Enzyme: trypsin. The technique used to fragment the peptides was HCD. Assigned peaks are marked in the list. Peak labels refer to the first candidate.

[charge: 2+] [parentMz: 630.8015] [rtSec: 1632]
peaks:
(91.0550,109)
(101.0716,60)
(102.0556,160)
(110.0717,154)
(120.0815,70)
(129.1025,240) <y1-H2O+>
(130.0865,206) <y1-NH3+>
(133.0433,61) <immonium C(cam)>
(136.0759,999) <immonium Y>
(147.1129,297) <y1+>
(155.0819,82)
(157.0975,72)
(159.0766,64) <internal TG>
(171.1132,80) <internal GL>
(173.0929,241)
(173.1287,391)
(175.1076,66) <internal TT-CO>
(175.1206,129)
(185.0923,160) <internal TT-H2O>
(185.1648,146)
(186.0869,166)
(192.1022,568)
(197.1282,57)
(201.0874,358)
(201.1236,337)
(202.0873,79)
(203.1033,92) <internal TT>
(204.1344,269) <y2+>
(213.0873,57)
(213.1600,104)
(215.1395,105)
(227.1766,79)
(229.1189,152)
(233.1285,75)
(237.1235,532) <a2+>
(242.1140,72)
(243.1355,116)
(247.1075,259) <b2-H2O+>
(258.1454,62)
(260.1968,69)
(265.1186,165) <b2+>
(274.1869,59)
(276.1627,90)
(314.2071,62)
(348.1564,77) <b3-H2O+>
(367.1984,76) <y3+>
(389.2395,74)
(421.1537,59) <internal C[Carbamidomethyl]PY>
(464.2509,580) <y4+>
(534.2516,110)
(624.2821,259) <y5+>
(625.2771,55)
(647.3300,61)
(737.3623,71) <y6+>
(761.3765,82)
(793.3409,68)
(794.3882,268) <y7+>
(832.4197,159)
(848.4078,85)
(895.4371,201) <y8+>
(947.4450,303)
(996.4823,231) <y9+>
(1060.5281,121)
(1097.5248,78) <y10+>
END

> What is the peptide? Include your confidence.
YTTTGLC[Carbamidomethyl]PYGK
ID confidence: confident, 99%
Next best: nothing close

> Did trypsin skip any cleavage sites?
Count: 0.

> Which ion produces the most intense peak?
That peak, m/z 136.0759, is immonium Y: the immonium ion of tyrosine.

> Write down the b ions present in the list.
b2.

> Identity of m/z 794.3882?
What appears at m/z 794.3882 is y7+, namely the last 7 residues (GLCPYGK), charge 1+.